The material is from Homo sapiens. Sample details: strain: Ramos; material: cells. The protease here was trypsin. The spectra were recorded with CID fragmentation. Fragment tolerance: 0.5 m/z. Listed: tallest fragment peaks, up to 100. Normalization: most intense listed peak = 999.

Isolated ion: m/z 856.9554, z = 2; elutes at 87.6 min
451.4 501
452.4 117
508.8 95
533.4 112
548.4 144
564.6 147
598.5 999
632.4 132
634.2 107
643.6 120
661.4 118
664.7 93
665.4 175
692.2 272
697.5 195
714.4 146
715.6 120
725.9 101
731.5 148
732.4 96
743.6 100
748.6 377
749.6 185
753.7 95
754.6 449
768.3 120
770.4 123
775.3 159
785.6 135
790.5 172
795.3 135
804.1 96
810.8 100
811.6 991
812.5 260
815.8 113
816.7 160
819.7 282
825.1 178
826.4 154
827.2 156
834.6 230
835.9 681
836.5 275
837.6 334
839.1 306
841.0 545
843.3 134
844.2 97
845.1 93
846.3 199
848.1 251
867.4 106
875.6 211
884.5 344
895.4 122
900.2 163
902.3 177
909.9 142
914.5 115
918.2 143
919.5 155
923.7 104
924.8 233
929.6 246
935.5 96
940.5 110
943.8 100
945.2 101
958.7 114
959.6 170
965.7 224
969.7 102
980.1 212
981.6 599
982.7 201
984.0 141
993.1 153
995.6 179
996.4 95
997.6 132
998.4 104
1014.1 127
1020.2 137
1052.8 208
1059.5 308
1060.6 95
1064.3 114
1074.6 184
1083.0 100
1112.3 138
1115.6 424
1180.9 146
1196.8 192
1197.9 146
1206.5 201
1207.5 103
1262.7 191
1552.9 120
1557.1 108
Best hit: SQDWGSAGLGGVFK[TMTpro]
Confidence: 99%
Mass error: +6.3 ppm
Share of listed intensity explained: 35%
Cleavages seen: 10 of 13
Neutral mass: 1711.896 Da
Ion assignments:
ion	m/z
y1	451.4
y1 isotope	452.4
y2	598.5
b6	661.4
y11++	692.2
y3	697.5
b7-H2O	714.4
y4	754.6
y5	811.6
y5 isotope	812.5
prec-H2O++	848.1
b9-H2O	884.5
y6	924.8
b10	959.6
y7	981.6
y7 isotope	982.7
y8	1052.8
b12	1115.6
y10	1196.8
y10 isotope	1197.9
b13	1262.7